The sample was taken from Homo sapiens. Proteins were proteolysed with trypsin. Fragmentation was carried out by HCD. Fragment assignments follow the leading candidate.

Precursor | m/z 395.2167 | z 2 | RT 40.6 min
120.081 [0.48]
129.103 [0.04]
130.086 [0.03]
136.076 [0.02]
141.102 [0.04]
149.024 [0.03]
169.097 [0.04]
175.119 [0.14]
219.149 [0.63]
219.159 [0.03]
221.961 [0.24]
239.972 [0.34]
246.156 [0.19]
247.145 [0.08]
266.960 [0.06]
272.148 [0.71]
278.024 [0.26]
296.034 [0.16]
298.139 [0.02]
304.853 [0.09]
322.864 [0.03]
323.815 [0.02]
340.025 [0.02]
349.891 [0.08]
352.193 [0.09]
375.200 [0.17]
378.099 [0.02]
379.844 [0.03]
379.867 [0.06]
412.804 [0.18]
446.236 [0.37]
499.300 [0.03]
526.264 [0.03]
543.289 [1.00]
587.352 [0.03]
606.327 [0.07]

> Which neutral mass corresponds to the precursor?
First m/z − 1.00728, then × 2: 788.419 Da.

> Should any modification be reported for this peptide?
No reportable modification.

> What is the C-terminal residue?
Arginine (R)

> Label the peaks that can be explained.
- 175.12: y1
- 246.16: y2
- 375.20: y3
- 446.24: y4
- 543.29: y5
- 272.15: y5^2
- 247.15: b2
- 526.26: b5-18
- 219.15: a2
- 141.10: PA-28 internal
- 169.10: PA internal
- 298.14: PAE internal
- 120.08: imm(F)

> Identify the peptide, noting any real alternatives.
FVPAEAR - 99%

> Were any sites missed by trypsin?
There are none.

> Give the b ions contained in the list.
b2.

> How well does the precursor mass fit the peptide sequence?
Theoretical m/z = 395.2163, thus error = +1.0 ppm.

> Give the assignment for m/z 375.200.
m/z 375.200 is labelled y3, which refers to the last 3 residues (EAR), charge 1+.